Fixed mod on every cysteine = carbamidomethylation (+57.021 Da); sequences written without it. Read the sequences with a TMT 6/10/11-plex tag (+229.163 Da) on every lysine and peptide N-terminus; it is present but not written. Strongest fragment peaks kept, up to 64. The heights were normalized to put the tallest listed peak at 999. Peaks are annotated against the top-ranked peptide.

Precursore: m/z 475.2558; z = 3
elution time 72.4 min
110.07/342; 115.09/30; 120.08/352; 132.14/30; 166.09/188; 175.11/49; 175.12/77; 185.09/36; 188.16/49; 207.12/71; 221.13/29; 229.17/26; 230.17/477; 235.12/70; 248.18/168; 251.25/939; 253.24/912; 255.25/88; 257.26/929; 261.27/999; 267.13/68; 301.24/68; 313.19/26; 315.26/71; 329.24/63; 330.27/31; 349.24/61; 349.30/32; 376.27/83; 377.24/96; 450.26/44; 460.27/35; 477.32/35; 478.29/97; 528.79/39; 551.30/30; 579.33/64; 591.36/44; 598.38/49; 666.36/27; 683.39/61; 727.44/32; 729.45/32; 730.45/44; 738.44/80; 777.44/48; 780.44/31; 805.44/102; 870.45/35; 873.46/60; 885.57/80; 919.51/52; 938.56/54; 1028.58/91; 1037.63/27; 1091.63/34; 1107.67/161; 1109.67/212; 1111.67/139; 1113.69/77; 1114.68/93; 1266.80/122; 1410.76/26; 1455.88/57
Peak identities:
166.09	y1 +F
267.13	y2 +T
377.24	b1 +F
478.29	b2 +T
579.33	b3 +T
666.36	b4 +S
919.51	b6 +RP
528.79	b7(2+) +H
460.27	b2-H2O
805.44	b5-NH3
349.24	a1
110.07	imm(H)
120.08	imm(F)
230.17	tag ion
Proposed sequence: FTTSRPHTTF
ID confidence: 0.99
Elemental formula: C62[13C]4H99N16[15N]O18
Cleavages seen: 8 of 9
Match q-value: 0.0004
Protein: 60S ribosomal protein L18a (MGAL_10B061238, A0A8B6F3Z0)
Protein positions: 167-176
Residues the ladder does not order: R5-P6

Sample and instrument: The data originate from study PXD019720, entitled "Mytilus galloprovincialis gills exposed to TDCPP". The sample analysed here came from Mytilus galloprovincialis. The sample: run type: fraction series; material: gills; mixed conditions: control, solvent control (acetone) and TDCPP 10 µg/L at 7 and 28 days; extract: high pH reversed-phase peptide fraction; fraction: fraction 8. The digesting enzyme was trypsin. Analysis was carried out on LTQ Orbitrap Elite.